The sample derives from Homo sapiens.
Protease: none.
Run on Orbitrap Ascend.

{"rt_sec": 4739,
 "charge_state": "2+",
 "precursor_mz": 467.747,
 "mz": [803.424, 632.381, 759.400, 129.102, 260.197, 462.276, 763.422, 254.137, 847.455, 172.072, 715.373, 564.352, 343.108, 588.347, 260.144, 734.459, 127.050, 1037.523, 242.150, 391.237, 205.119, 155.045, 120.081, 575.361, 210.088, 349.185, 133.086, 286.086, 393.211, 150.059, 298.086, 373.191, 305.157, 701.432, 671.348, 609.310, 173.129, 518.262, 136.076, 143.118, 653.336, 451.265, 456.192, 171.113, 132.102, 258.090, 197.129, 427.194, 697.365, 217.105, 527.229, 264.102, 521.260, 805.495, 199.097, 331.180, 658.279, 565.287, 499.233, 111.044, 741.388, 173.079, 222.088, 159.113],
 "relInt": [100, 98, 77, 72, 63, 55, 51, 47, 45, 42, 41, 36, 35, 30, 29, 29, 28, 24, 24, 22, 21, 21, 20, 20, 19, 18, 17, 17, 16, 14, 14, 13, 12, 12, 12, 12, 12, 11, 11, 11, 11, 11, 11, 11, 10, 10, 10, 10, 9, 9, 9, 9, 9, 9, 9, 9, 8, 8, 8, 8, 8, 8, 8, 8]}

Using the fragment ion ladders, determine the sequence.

Precursor record: m/z 467.747 | charge 2+ | neutral mass 933.479 Da.

y series | from C-terminus | start H2O + H+ (19.018):
y1 132.102: +113.084 = L/I
y2 260.197: +128.095 = K
y3 391.237: +131.040 = M
y4 462.276: +71.039 = A
y5 575.361: +113.085 = L/I
y6 632.381: +57.020 = G
y7 763.422: +131.041 = M
The gap from the last y ion to the whole peptide (MH+) is 171.06, which corresponds to possibly G + N

These singly charged ions give only part of the sequence: {171.06}MGLAMKL. Read L as L or I.

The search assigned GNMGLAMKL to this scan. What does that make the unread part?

171.06 = GN (calculated 171.064)
The whole peptide comes to 933.478 Da, against 933.479 measured.

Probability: 0.99
Labelled peaks: 132.102 is y1, 155.045 is b2-NH3, 172.072 is b2, 242.150 is int. GLA, 260.197 is y2, 286.086 is b3-NH3, 331.180 is int. AMK, 343.108 is b4-NH3, 373.191 is int. MGLA, 391.237 is y3, 456.192 is b5-NH3, 462.276 is y4, 527.229 is b6-NH3, 575.361 is y5, 632.381 is y6, 763.422 is y7